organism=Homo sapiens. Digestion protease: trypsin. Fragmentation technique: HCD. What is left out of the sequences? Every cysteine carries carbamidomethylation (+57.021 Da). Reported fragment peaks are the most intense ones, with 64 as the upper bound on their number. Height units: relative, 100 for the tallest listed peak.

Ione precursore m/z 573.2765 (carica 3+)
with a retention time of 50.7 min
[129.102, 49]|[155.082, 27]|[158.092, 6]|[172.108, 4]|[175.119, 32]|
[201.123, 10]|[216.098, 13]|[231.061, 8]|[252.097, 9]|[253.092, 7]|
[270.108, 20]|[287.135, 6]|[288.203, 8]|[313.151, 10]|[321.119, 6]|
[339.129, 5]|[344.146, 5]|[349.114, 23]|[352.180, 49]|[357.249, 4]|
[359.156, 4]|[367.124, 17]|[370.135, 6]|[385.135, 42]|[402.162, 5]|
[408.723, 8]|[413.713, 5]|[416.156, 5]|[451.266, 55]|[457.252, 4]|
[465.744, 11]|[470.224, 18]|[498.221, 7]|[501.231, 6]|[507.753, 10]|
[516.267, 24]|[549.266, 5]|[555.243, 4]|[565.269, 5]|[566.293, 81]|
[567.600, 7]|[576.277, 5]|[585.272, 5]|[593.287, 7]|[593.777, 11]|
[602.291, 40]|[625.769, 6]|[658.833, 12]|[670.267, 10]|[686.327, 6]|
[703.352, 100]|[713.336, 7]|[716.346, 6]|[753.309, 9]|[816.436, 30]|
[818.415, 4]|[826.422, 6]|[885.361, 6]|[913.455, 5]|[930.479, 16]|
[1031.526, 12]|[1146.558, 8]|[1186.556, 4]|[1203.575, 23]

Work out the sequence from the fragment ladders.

The precursor, m/z 573.2765 with charge state 3+, has neutral mass 1716.808 Da.

The y-ion series, read from the C-terminus, with a start of 19.018 (water plus a proton):
y1 175.119: +156.101 = R
y2 288.203: +113.084 = L/I
y3 451.266: +163.063 = Y
y4 566.293: +115.027 = D
y5 703.352: +137.059 = H
y6 816.436: +113.084 = L/I
y7 930.479: +114.043 = N
y8 1031.526: +101.047 = T
y9 1146.558: +115.032 = D
y10 1203.575: +57.017 = G
Whole peptide (MH+) minus the last y ion: 514.24 = a gap, left open

With a proton (1.007) as the starting point, the b ladder from the N-terminus reads:
b1 172.108: +171.101 = K with the terminal +43.01
b2 287.135: +115.027 = D
b3 402.162: +115.027 = D

The complement of y 1203.575 lies 113.09 from b 402.162: L/I

Record: peptide [+43.0058]-KDDLGDTNLHDYLR, matched; mass 1716.807 Da, calculated. The masses do not tell L from I, so that choice is not read from the ladders.

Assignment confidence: confident, 99%
Fragment ions: 158.092: y1-17 | 172.108: b1 | 175.119: y1 | 216.098: internal-TN | 231.061: internal-DD | 253.092: internal-HD | 270.108: b2-17 | 287.135: b2 | 288.203: y2 | 344.146: internal-DDL | 352.180: y5^2 | 385.135: b3-17 | 402.162: b3 | 408.723: y6^2 | 416.156: internal-HDY | 451.266: y3 | 465.744: y7^2 | 498.221: b4-17 | 507.753: y8-17^2 | 516.267: y8^2 | 549.266: y4-17 | 555.243: b5-17 | 565.269: y9-17^2 | 566.293: y4 | 567.600: precursor-17^3 | 593.287: y10-18^2 | 593.777: y10-17^2 | 602.291: y10^2 | 625.769: b11-17^2 | 658.833: y11^2 | 670.267: b6-17 | 686.327: y5-17 | 703.352: y5 | 716.346: y12^2 | 816.436: y6 | 885.361: b8-17 | 913.455: y7-17 | 930.479: y7 | 1031.526: y8 | 1146.558: y9 | 1186.556: y10-17 | 1203.575: y10